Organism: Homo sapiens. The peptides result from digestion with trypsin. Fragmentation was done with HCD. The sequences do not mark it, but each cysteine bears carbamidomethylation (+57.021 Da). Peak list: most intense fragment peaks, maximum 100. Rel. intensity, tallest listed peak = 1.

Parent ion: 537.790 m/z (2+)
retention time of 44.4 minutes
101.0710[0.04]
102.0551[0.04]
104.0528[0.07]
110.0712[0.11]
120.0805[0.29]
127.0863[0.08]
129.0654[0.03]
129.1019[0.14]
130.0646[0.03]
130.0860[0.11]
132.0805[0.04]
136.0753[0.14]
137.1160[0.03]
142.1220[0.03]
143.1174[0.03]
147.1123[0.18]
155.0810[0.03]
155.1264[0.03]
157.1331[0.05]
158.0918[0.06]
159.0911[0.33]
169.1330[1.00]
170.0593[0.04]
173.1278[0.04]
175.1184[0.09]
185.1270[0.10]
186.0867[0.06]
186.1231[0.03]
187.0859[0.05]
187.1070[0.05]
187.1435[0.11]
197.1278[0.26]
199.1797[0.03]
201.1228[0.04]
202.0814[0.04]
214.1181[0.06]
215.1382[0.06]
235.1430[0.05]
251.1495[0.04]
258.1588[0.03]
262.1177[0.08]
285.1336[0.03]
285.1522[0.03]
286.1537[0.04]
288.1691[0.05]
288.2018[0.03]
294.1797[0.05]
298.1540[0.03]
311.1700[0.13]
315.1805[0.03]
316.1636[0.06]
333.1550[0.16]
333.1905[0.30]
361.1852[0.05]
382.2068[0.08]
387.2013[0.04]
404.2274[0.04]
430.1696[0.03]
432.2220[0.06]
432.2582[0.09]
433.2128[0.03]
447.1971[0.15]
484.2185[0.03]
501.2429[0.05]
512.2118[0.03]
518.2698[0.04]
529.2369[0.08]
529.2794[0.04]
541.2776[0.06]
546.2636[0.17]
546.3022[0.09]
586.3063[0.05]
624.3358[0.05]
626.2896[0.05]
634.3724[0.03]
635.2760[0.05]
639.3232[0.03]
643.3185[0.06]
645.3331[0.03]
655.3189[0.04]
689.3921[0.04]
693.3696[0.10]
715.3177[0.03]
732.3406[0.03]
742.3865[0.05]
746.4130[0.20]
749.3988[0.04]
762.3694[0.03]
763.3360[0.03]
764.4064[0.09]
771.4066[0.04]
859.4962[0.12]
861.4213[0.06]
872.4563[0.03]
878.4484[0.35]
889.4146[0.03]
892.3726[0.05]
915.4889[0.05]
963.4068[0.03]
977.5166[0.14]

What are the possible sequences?
1. PVNAFNVWK, probability 99%

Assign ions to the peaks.
a2 at 169.1330; y7 at 878.4484; imm(W) at 159.0911; y2 at 333.1905; imm(F) at 120.0805; b2 at 197.1278; y1 at 147.1123; int NAF at 333.1550; int NAFN at 447.1971; y1-H2O at 129.1019; y8 at 977.5166; b3 at 311.1700; y1-NH3 at 130.0860; y5 at 693.3696; y6 at 764.4064; y3 at 432.2582; y4 at 546.3022; int FN at 262.1177; b4 at 382.2068; y2-NH3 at 316.1636; int VNAF at 432.2220; int NA at 186.0867; b6 at 643.3185; int NA-CO at 158.0918; int VN at 214.1181; y7-NH3 at 861.4213; int FNV at 361.1852; b6-NH3 at 626.2896; b7 at 742.3865; int VW at 286.1537; b5 at 529.2794; y2-H2O at 315.1805; int VN-CO at 186.1231; int VW-CO at 258.1588; int VNA at 285.1522